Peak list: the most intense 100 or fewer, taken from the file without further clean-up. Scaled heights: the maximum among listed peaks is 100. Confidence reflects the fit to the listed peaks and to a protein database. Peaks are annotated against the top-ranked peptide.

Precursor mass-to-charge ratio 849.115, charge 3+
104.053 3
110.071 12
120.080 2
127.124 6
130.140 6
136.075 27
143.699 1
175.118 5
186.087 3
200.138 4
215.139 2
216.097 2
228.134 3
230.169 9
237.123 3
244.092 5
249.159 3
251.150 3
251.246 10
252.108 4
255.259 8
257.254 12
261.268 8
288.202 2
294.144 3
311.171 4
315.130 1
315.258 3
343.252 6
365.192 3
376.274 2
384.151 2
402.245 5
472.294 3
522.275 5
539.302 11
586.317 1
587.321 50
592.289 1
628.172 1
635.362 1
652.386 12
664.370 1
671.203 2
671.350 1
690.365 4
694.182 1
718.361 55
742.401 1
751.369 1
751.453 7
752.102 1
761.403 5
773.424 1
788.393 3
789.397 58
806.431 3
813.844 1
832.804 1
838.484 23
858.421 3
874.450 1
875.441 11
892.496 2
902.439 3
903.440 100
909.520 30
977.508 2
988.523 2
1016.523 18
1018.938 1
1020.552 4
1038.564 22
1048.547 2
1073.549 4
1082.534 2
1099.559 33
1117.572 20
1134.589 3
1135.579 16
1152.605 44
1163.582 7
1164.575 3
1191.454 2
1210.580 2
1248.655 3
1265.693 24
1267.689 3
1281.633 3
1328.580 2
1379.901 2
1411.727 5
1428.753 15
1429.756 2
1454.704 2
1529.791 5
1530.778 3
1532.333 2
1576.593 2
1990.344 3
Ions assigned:
mz,ion
175.12,y1
288.20,y2
402.25,y3
539.30,y4
652.39,y5
751.45,y6
838.48,y7
909.52,y8
1038.56,y9
1152.61,y10
1265.69,y11
1428.75,y12
1529.79,y13
343.25,b1
472.29,b2
587.32,b3
718.36,b4
789.40,b5
903.44,b6
1016.52,b7
1117.57,b8
522.28,y4-NH3
635.36,y5-NH3
892.50,y8-NH3
1020.55,y9-H2O
1134.59,y10-H2O
1135.58,y10-NH3
1248.66,y11-NH3
1411.73,y12-NH3
1099.56,b8-H2O
315.26,a1
690.37,a4
761.40,a5
875.44,a6
988.52,a7
186.09,int(AN)
200.14,int(NL-CO)
215.14,int(LT)
216.10,int(NE-CO)
228.13,int(NL)
244.09,int(NE)
251.15,int(LH)
252.11,int(HN)
315.13,int(NEA)
365.19,int(LHN)
104.05,immonium M
110.07,immonium H
136.08,immonium Y
230.17,cleaved tag
127.12,tag reporter
130.14,tag reporter
1429.76,y12 isotope
Call: [TMT6plex]-IEDMANLTYLNEASVLHNLR
Estimated confidence: 99%
Modifications: a TMT 6/10/11-plex tag on the N-terminus; Explained intensity: 84%; Bond coverage: 19 of 19; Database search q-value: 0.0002; Source protein: Myosin heavy chain 6/7 (MGAL_10B051510, A0A8B6GIC2); Location: 86-105; Observed mass: 2544.323 Da

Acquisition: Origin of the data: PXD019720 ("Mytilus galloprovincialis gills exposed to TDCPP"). The sample comes from Mytilus galloprovincialis. Recorded for this sample: run type: fraction series; material: gills; mixed conditions: control, solvent control (acetone) and TDCPP 10 µg/L at 7 and 28 days; extract: high pH reversed-phase peptide fraction; fraction: fraction 7. Digestion of the proteins employed trypsin. What were the spectra measured on? LTQ Orbitrap Elite.